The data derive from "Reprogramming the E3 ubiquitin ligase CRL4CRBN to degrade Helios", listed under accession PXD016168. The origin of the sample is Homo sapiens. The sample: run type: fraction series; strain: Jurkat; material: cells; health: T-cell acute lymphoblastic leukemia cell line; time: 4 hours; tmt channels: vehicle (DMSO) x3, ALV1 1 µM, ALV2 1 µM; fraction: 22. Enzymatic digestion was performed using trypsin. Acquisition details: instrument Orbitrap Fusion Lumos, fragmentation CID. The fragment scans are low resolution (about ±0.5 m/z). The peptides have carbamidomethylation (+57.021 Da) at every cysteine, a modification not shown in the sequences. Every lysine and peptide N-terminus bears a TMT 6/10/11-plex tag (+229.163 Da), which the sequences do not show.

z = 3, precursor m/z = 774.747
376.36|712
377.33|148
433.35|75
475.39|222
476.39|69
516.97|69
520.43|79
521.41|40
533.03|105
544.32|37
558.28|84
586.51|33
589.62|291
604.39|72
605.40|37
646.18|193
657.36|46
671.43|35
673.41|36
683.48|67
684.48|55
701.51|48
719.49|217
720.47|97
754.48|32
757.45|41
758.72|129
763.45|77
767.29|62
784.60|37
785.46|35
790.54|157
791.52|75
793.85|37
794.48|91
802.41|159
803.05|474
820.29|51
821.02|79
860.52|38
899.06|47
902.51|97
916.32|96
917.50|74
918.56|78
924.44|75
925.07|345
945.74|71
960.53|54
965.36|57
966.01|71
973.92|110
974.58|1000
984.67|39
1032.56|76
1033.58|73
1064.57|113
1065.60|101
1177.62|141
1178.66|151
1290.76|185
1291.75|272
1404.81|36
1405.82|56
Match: SNLEEDFLLNQADEVK
Probability correct: 99%
Formula: C96[13C]8H166N22[15N]2O35
Theoretical neutral mass: 2321.2157 Da
Backbone bonds with an ion: 12 of 15
Species: Homo sapiens
Neutral mass: 2321.219 Da
Stretches of unproven order: S1-L3, E5-D6
Assigned peaks:
376.36,y1
475.39,y2
604.39,y3
719.49,y4
790.54,y5
918.56,y6
1032.56,y7
516.97,y7 2+
1405.82,y10
544.32,b3
673.41,b4
1064.57,b7
533.03,b7 2+
1177.62,b8
589.62,b8 2+
1290.76,b9
646.18,b9 2+
1404.81,b10
924.44,b14 2+
973.92,b15 2+
586.51,y3-H2O
701.51,y4-H2O
802.41,b5 or b12 2+
377.33,y1 M+1
476.39,y2 M+1
605.40,y3 M+1
720.47,y4 M+1
791.52,y5 M+1